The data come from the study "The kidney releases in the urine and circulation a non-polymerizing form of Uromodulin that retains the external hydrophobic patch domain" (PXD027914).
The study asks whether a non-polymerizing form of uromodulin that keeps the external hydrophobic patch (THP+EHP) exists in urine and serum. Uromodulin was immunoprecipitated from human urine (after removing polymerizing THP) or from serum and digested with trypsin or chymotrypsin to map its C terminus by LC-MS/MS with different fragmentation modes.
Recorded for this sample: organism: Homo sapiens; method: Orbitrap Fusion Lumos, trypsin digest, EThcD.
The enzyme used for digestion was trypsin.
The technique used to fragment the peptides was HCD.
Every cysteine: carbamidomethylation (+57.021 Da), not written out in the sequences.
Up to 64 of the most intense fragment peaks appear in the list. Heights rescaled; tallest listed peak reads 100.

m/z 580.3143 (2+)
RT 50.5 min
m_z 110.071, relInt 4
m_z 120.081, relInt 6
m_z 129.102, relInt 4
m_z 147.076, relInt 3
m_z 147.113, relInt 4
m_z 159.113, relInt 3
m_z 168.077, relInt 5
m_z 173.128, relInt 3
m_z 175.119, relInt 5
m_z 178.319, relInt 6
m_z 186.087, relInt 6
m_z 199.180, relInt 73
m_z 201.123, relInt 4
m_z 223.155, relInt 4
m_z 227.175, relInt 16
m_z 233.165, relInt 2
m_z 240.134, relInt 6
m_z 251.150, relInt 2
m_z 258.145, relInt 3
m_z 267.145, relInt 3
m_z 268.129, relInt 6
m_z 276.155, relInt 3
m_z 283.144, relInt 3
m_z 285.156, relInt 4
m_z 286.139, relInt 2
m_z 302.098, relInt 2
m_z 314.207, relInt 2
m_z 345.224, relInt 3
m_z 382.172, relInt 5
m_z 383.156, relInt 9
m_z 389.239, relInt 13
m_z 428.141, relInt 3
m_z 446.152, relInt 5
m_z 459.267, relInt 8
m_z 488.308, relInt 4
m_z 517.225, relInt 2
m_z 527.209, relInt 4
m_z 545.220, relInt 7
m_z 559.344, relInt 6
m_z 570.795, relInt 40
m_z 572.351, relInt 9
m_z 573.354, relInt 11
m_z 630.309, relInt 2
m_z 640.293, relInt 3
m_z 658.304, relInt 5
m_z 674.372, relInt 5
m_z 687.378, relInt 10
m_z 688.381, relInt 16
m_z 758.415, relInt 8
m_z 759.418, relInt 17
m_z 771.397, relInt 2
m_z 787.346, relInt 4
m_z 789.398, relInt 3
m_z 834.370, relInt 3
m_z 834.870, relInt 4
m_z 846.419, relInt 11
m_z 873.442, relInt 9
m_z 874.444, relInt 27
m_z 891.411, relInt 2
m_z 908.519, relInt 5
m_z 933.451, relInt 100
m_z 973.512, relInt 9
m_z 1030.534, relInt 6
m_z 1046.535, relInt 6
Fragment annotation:
- 147.113: y1 +K
- 276.155: y2 +E
- 389.239: y3 +L
- 488.308: y4 +V
- 559.344: y5 +A
- 674.372: y6 +D
- 789.398: y7 +D
- 846.419: y8 +G
- 933.451: y9 +S
- 1046.535: y10 +I
- 227.175: b2 +LI
- 314.207: b3 +S
- 129.102: y1-H2O
- 258.145: y2-H2O
- 199.180: a2
- 173.128: internal IS-CO
- 201.123: internal IS
- 286.139: internal DAV
- 302.098: internal DDA
Candidate peptides:
1. LISGDDAVLEK	99%
PTMs: none; Calculated monoisotopic mass: 1158.6132 Da; Intensity explained: 46%; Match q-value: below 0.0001; Measured neutral mass: 1158.614 Da; Order taken from the database: none
Likely also present: QGVDADINGLR [z=2] - y1 175.119, b2 186.087, b3 285.156, y3 345.224, y4 459.267, y5 572.351, y6 687.378, y7 758.415, y8 873.442